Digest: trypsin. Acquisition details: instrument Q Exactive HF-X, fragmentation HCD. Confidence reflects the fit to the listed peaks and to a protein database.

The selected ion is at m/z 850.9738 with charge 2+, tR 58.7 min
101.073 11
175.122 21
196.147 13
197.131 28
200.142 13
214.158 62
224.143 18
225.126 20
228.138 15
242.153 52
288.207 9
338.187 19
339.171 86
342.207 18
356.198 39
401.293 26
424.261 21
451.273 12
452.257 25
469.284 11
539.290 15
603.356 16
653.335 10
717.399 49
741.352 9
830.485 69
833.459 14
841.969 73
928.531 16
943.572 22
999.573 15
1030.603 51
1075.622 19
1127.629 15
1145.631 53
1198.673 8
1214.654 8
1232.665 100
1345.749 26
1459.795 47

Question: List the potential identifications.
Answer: QLNLSDSIINSDLLR, 99%

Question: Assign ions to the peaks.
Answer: [(101.073, "a_1"), (175.122, "y_1"), (200.142, "internal-LN-CO"), (214.158, "a_2"), (224.143, "b_2-H2O"), (225.126, "b_2-NH3"), (228.138, "internal-LN"), (242.153, "b_2"), (288.207, "y_2"), (338.187, "b_3-H2O"), (339.171, "b_3-NH3"), (356.198, "b_3"), (401.293, "y_3"), (451.273, "b_4-H2O"), (452.257, "b_4-NH3"), (469.284, "b_4"), (539.290, "b_5-NH3"), (603.356, "y_5"), (653.335, "b_6-H2O"), (717.399, "y_6"), (741.352, "b_7-NH3"), (830.485, "y_7"), (841.969, "p-H2O 2+"), (943.572, "y_8"), (1030.603, "y_9"), (1127.629, "y_10-H2O"), (1145.631, "y_10"), (1214.654, "y_11-H2O"), (1232.665, "y_11"), (1345.749, "y_12"), (1459.795, "y_13")]
Apparently also in the isolation window: LLDYAQAGDNIGALLR, charge 2, m/z 851.97; its peaks: b_3 342.207, y_9 928.531, y_10 999.573, y_12 1198.673